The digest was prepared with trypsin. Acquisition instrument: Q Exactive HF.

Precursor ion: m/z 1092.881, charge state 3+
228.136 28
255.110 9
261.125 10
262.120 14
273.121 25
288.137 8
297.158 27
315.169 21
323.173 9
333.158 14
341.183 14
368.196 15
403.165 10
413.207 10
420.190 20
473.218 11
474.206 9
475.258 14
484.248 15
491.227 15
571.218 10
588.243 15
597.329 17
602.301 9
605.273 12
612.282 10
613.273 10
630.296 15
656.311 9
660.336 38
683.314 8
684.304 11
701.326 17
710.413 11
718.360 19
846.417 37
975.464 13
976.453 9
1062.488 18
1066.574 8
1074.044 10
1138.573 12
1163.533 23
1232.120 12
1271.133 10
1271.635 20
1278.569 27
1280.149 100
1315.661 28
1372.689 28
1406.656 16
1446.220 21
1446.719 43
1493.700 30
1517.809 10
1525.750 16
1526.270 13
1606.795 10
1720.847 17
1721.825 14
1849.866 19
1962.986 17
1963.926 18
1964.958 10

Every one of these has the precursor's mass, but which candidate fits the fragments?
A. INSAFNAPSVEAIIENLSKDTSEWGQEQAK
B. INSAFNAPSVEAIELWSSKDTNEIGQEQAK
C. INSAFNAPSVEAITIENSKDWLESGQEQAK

A fits best. b and y ions with a match: 21 for A, 12 for B and 11 for C.

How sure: high
Assigned peaks: 228.136 b2 | 255.110 int(NSA-H2O) | 262.120 int(FN) | 273.121 int(NSA) | 297.158 b3-H2O | 315.169 b3 | 333.158 int(AFN) | 368.196 b4-H2O | 403.165 int(SEW) | 413.207 int(PSVE) | 420.190 int(NSAF) | 475.258 y4 | 484.248 int(PSVEA) | 597.329 int(PSVEAI) | 630.296 b6-NH3 | 660.336 y6 | 701.326 b7-NH3 | 718.360 b7 | 846.417 y7 | 975.464 y8 | 1062.488 y9 | 1074.044 y19(2+) | 1138.573 y20(2+) | 1163.533 y10 | 1271.133 y23-H2O(2+) | 1271.635 y23-NH3(2+) | 1278.569 y11 | 1280.149 y23(2+) | 1315.661 y24(2+) | 1372.689 y25(2+) | 1406.656 y12 | 1446.220 y26(2+) | 1446.719 y26(2+) M+1 | 1493.700 y13 | 1606.795 y14 | 1720.847 y15 | 1849.866 y16 | 1962.986 y17